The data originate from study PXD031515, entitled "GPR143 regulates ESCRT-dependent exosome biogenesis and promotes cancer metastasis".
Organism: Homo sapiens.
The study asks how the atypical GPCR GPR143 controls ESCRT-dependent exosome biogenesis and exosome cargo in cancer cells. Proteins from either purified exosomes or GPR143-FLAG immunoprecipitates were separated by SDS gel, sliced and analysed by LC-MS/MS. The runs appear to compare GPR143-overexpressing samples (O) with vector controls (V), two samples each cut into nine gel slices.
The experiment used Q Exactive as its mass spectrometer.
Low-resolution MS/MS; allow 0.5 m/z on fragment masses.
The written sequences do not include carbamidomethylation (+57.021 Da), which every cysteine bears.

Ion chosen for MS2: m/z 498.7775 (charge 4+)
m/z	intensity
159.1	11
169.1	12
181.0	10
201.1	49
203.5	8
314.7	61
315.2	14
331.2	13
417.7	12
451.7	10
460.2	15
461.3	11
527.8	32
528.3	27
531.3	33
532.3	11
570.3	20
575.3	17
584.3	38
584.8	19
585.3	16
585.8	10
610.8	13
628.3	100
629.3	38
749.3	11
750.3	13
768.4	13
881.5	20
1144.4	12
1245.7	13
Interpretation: unassigned